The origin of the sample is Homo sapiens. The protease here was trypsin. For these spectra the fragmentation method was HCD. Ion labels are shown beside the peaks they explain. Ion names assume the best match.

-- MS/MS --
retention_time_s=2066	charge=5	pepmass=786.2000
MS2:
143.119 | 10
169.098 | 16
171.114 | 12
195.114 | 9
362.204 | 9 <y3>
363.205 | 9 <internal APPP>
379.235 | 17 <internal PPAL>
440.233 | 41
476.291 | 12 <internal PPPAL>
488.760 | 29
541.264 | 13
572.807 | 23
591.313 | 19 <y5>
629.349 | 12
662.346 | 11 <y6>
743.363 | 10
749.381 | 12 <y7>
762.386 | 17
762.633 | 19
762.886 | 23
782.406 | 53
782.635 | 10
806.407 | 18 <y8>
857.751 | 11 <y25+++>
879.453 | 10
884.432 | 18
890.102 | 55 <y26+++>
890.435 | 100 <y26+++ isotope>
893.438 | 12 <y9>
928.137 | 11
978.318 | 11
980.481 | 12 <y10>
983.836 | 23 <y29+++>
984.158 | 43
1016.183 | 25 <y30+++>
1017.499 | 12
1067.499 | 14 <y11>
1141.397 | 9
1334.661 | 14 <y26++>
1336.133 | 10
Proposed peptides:
1) [Acetyl]-NGKLEEAPPPALPPPPRPVADKDTSNESSSGSATQNTK 90%
Modified residues: acetylation on the N-terminus | Precursor mass error: +8.7 ppm | Matched intensity: 47% | Bonds covered: 12 of 37 | Taxon: Homo sapiens | Order not fixed by the main ion series: N1-P8, P10-L12, P14-E27, T34-Q35, N36-K38